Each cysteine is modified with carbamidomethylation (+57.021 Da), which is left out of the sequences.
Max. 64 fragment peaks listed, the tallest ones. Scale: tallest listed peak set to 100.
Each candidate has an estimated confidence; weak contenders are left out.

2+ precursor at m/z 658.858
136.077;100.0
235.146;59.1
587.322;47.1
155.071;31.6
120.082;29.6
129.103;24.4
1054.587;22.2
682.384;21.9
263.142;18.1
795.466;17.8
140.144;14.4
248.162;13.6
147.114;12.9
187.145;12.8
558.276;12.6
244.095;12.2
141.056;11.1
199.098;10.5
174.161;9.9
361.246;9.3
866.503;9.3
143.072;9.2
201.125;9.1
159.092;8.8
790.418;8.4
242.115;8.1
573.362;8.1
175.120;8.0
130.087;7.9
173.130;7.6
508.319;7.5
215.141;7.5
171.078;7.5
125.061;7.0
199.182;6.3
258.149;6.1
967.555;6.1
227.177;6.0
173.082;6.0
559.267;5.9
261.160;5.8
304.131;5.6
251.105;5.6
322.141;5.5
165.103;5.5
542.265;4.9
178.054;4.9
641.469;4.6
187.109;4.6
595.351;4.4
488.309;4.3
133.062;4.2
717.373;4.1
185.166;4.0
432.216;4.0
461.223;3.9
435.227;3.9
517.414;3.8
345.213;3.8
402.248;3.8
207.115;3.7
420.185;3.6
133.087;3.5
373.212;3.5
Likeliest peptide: VYSTALSSFLTK
Confidence in the match: high
Next best: none in contention
Modified residues: none
Formula: C61H97N13O19
Matched intensity: 58%
Bond coverage: 10 of 11
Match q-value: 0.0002
Protein match: Myb-binding protein 1A (MYBBP1A, Q9BQG0)
Position in protein: 977-988
Protein's organism: Homo sapiens
Observed mass: 1315.701 Da
Fragment annotation:
- y_1, 147.114
- y_2, 248.162
- y_3, 361.246
- y_4, 508.319
- y_5, 595.351
- y_6, 682.384
- y_7, 795.466
- y_8, 866.503
- y_9, 967.555
- y_10, 1054.587
- b_2, 263.142
- y_1-H2O, 129.103
- y_1-NH3, 130.087
- a_2, 235.146
- int LS-CO, 173.130
- int LT-CO, 187.145
- int LS, 201.125
- int LT, 215.141
- int YS, 251.105
- int FL, 261.160
- int SSF-H2O, 304.131
- int SSF, 322.141
- int STAL, 373.212
- int LSSF, 435.227
- immonium F, 120.082
- immonium Y, 136.077

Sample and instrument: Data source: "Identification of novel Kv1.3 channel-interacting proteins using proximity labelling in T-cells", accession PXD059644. The sample was taken from Homo sapiens. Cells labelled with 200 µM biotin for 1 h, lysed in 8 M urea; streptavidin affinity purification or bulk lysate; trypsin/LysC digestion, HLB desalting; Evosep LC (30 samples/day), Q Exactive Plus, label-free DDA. The sample: strain: Jurkat clone E6-1; material: cells; medium: RPMI-1640 with 10% FBS. Digested with trypsin. These are deconvoluted peaks, so an ion of higher charge, the precursor included, can appear at its 1+ m/z.